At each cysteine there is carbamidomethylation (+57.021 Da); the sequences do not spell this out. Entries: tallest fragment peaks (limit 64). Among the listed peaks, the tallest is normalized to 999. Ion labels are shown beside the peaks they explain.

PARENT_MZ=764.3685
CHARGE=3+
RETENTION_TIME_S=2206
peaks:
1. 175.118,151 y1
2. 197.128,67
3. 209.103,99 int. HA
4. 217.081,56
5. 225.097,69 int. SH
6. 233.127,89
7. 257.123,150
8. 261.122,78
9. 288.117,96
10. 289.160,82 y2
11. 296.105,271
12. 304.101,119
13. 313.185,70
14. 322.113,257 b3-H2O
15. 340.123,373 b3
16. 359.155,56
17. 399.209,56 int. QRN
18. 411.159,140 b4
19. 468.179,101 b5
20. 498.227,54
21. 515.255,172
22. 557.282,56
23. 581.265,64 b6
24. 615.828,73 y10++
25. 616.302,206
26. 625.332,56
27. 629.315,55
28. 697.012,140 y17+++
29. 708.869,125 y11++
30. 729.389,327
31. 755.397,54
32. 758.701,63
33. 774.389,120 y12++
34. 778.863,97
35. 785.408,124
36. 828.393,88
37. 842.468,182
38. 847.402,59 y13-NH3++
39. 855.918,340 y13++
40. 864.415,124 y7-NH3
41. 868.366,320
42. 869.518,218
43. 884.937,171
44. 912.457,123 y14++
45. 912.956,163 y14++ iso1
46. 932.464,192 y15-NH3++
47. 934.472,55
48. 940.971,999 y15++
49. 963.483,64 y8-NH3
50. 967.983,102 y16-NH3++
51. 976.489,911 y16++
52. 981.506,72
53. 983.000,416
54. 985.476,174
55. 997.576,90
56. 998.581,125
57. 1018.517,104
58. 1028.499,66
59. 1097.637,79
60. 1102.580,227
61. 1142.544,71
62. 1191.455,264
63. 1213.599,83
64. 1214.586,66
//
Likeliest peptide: DSHAGLYMWHLVGHQRNNR, probability 0.99
Modifications: none | Backbone bonds with an ion: 10 of 18 | Source protein: Secreted and transmembrane protein 1 (SECTM1, Q8WVN6) | Protein positions: 109-127 | Protein's organism: Homo sapiens | Precursor neutral mass: 2290.084 Da | Residues the ladder does not order: D1-S2, H10-N17

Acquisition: This sample is of Homo sapiens origin. Sample details: material: urine; method: MStern blot, Q Exactive, 75 min gradient, DDA. enzyme=trypsin. The experiment used HCD for fragmentation.